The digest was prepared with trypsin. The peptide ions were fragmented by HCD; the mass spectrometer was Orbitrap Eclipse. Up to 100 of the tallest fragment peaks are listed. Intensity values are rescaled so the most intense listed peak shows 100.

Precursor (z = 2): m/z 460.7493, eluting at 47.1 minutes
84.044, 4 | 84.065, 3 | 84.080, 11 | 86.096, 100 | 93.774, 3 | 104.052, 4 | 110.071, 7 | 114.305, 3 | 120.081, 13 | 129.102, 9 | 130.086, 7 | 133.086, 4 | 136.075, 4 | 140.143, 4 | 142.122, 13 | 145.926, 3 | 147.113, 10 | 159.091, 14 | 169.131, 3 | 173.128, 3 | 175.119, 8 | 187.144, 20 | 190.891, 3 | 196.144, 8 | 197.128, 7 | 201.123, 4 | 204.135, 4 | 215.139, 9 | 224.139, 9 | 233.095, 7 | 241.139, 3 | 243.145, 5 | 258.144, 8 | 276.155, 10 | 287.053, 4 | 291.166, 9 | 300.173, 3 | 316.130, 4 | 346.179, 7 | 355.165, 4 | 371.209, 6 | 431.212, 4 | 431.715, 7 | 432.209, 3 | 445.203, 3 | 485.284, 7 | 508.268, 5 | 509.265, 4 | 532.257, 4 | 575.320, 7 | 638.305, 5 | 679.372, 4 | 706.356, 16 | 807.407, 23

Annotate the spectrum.
y1 147.11, y2 276.16, y4 575.32, y5 706.36, y6 807.41, b2 215.14, b3 346.18, y1-18 129.10, y1-17 130.09, y2-18 258.14, y3-17 445.20, b2-18 197.13, a2 187.14, int TM 233.10, int WE 316.13, int MIW 431.21, int TMIW 532.26, Imm-E-18 84.04, Imm-K-17 84.08, Imm-L/I 86.10, Imm-M 104.05, Imm-W 159.09

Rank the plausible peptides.
* ITMIWEK: near certain